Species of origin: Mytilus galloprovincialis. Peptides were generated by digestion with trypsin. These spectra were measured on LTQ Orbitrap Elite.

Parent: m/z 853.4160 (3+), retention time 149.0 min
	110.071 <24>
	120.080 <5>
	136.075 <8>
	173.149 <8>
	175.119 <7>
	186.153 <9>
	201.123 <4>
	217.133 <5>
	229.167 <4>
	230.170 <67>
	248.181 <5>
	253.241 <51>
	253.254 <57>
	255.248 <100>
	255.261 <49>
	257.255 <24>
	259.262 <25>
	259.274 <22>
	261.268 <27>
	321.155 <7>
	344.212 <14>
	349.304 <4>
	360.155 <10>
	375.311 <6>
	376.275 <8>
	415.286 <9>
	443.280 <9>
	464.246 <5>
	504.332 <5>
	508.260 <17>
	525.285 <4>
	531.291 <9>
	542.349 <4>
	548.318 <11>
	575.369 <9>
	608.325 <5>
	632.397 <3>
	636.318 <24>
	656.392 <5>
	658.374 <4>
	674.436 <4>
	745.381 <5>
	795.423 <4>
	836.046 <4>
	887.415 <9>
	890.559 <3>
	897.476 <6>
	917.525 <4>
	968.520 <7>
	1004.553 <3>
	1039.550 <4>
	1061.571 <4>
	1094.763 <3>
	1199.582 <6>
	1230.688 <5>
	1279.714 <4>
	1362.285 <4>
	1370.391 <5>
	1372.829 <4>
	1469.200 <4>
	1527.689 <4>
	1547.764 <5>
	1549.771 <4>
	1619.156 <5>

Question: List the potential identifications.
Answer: (tmt)-YDQHNPFDIC(cam)AASYVPIYR
Confidence: confident, 99%

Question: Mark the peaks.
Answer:
* 110.071 = imm(H)
* 120.080 = imm(F)
* 136.075 = imm(Y)
* 175.119 = y1
* 230.170 = cleaved tag
* 321.155 = y2-NH3
* 508.260 = b2
* 531.291 = y4-NH3
* 548.318 = y4
* 608.325 = a3
* 636.318 = b3
* 887.415 = b5
* 897.476 = y7
* 968.520 = y8
* 1039.550 = y9
* 1199.582 = y10